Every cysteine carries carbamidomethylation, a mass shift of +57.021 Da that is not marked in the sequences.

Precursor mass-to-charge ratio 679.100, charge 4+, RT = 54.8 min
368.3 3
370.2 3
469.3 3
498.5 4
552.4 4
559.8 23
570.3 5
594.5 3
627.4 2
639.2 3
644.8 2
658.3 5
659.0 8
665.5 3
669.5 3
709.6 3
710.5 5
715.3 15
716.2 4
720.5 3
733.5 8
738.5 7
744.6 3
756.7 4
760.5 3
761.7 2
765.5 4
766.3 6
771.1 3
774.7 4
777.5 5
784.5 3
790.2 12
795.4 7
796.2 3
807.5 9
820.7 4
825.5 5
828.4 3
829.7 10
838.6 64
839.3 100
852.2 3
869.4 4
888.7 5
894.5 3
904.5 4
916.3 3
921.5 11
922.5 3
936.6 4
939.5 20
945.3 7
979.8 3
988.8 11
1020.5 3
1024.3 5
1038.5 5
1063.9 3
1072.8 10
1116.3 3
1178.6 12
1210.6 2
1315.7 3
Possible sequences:
* SGPSGPSPASNVPLVRPEDELEHLTK (confidence 99%)
PTMs: none | Intensity explained: 42% | Backbone bonds with an ion: 13 of 25 | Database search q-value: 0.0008 | Source protein: Lipoma-preferred partner isoform X1 (LPP, A0ABM5G4A4) | Protein positions: 365-390 | Taxon: Pogona vitticeps | Measured neutral mass: 2712.371 Da | Order not fixed by the main ion series: S1-P6, V15-R16, P17-D19, E20-L21, H23-K26
Peak identities: y4 at 498.5, y5 at 627.4, y7 at 869.4, y10 at 1210.6, y12^2 at 733.5, y13^2 at 790.2, y14^2 at 838.6, y16^2 at 945.3, y17^2 at 988.8, y18^2 at 1024.3, y19^2 at 1072.8, y20^2 at 1116.3, b7 at 570.3, b9 at 738.5, b10 at 825.5, b11 at 939.5, b12 at 1038.5, y14-H2O^2 at 829.7, b7-H2O at 552.4, b10-H2O at 807.5, b11-H2O at 921.5, b12-H2O at 1020.5

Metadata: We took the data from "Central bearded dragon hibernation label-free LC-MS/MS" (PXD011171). Species of origin: Pogona vitticeps. Digest: trypsin. The mass spectrometer was Orbitrap Fusion Lumos. Expect fragment mass errors of up to 0.5 m/z.